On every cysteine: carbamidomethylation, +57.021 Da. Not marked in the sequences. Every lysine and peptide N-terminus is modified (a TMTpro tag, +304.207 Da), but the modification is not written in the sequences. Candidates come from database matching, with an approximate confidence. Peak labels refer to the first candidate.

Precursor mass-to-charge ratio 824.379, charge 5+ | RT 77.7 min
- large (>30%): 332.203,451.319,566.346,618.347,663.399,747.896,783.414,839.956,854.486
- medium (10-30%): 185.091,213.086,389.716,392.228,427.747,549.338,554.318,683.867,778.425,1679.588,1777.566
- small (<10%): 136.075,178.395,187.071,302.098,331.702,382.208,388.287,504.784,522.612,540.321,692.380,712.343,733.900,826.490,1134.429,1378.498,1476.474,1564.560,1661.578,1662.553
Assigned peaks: 451.319 y1; 566.346 y2; 663.399 y3; 332.203 y3 2+; 778.425 y4; 389.716 y4 2+; 549.338 b2; 392.228 b4 2+; 854.486 b5; 427.747 b5 2+; 504.784 b7 2+; 554.318 b8 2+; 618.347 b9 2+; 683.867 b10 2+; 747.896 b11 2+; 783.414 b12 2+; 839.956 b13 2+; 826.490 a5; 185.091 int. DP-CO; 187.071 int. DA; 213.086 int. DP; 302.098 int. GDE; 382.208 int. PGVQ
Rank 1: MLPHAPGVQMQAIPEDAVHEDS[Phospho]GDEDGEDPDK 90%
Chemical formula: C158[13C]14H268N41[15N]4O65PS2
Share of listed intensity explained: 85%
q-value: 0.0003
Neutral mass: 4116.859 Da
Order not fixed by the main ion series: M1-L2, P3-H4, P6-G7, P14-E28

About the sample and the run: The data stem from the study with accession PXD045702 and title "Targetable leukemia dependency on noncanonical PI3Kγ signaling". The sample is from Homo sapiens. Digestion protease: trypsin. MS2 spectra: HCD, acquired on Orbitrap Fusion Lumos.